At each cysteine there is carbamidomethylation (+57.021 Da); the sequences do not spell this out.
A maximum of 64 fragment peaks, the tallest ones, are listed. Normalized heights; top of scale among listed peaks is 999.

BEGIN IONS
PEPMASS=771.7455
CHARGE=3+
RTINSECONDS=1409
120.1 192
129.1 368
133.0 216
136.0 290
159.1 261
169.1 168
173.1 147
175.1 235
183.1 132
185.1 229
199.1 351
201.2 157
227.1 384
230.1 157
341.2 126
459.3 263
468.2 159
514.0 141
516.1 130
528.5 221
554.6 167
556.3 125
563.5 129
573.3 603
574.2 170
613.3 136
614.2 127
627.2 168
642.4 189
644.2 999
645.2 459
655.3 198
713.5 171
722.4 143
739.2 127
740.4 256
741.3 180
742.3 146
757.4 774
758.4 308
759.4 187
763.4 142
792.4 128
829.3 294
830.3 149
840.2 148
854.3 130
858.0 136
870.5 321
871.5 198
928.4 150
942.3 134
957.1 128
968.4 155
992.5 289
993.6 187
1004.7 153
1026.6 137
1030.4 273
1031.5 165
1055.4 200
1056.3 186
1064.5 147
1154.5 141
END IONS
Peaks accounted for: 175.1 -> y1, 199.1 -> a2, 227.1 -> b2, 230.1 -> y4++, 459.3 -> y4, 528.5 -> b10++, 556.3 -> y5-NH3, 573.3 -> y5, 574.2 -> y5 isotope, 627.2 -> y6-NH3, 642.4 -> b12++, 644.2 -> y6, 645.2 -> y6 isotope, 713.5 -> b13-H2O++, 722.4 -> b13++, 757.4 -> y7, 758.4 -> y7 isotope, 870.5 -> y8, 871.5 -> y8 isotope, 1030.4 -> y9, 1031.5 -> y9 isotope
Best match: IIQSEKPTASVECLIANGVQR [99%]
Calculated monoisotopic mass: 2312.2158 Da
Matched intensity: 47%
Backbone bonds with an ion: 9 of 20
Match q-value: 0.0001
Precursor neutral mass: 2312.215 Da
Order taken from the database: Q3-S10, V11-E12, G18-Q20

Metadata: The study covers Drosophila melanogaster and Homo sapiens. Digestion was done with trypsin. Instrument | Orbitrap Fusion. Low-resolution MS/MS; allow 0.5 m/z on fragment masses.